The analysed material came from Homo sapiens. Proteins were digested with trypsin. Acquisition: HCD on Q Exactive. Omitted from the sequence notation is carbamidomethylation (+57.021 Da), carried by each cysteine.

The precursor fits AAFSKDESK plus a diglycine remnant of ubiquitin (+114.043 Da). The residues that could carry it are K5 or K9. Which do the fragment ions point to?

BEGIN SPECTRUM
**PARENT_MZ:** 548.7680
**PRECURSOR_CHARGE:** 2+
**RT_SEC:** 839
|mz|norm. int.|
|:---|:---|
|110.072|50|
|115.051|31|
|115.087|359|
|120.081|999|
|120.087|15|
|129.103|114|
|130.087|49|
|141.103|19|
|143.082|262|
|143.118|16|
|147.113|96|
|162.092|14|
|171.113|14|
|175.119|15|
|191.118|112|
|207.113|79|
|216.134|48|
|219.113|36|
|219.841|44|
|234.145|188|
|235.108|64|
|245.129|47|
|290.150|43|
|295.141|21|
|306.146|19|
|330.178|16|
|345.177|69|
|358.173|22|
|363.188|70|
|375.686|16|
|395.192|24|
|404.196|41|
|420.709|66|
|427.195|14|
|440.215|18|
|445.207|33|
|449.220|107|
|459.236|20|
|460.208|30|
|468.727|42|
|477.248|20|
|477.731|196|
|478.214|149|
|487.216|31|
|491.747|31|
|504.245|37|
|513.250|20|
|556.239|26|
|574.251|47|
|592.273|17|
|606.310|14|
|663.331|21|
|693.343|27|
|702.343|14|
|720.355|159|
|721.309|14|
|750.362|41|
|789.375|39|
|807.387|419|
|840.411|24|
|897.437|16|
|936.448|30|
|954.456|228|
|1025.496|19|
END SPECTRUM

Fits K5, not K9: y1 at 147.113, y2 at 234.145 and y4 at 478.214. With the modification at K5, the peptide reads AAFSK[GG]DESK.

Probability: 99%
Assigned peaks: 147.113: y1; 234.145: y2; 363.188: y3; 478.214: y4; 720.355: y5; 807.387: y6; 404.196: y6++; 954.456: y7; 477.731: y7++; 1025.496: y8; 513.250: y8++; 143.082: b2; 290.150: b3; 129.103: y1-H2O; 130.087: y1-NH3; 216.134: y2-H2O; 345.177: y3-H2O; 460.208: y4-H2O; 702.343: y5-H2O; 789.375: y6-H2O; 395.192: y6-H2O++; 936.448: y7-H2O; 468.727: y7-H2O++; 504.245: y8-H2O++; 115.087: a2; 191.118: internal-AF-CO; 207.113: internal-FS-CO; 219.113: internal-AF; 235.108: internal-FS; 306.146: internal-AFS; 330.178: internal-SK[GG]; 358.173: internal-K[GG]D; 427.195: internal-SK[GG]D-H2O; 445.207: internal-SK[GG]D; 459.236: internal-FSK[GG]-H2O; 477.248: internal-FSK[GG]; 487.216: internal-K[GG]DE; 574.251: internal-SK[GG]DE; 592.273: internal-FSK[GG]D; 120.081: imm F